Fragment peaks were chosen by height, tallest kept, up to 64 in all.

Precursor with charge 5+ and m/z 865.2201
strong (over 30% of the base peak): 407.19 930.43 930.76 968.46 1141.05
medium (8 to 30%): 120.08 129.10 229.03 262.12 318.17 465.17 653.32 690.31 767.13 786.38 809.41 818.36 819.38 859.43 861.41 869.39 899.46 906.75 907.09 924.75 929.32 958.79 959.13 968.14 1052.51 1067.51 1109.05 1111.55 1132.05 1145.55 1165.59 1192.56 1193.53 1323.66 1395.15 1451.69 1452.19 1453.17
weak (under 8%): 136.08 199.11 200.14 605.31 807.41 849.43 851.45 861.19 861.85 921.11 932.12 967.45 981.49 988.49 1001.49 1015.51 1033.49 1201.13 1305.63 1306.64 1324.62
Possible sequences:
* KKFYDANYDGKEYDPVEARQGQDAIPPPDPGEQIFNLP	60%
Annotated peaks: immonium F 120.08 | b2²⁺ 129.10 | immonium Y 136.08 | internal PPPD 407.19 | b7-H2O 849.43 | b14²⁺ 869.39 | y8-H2O 899.46 | b23³⁺ 906.75 | b23³⁺ isotope 907.09 | b24³⁺ 930.43 | b24³⁺ isotope 930.76 | b16²⁺ 967.45 | b25³⁺ 968.14 | y10-H2O 1111.55 | b9 1145.55 | y12-H2O 1305.63 | y12-NH3 1306.64 | y12 1323.66 | b24²⁺ 1395.15 | b25²⁺ 1451.69 | b25²⁺ isotope 1452.19

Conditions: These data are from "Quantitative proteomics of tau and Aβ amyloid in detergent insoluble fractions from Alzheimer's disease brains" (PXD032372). Material from Homo sapiens was analysed. Sample details: material: frontal cortex; clinical group: Alzheimer's disease. Proteolysis was carried out with Lys-N. The instrument was Orbitrap Eclipse, and the fragmentation method was HCD.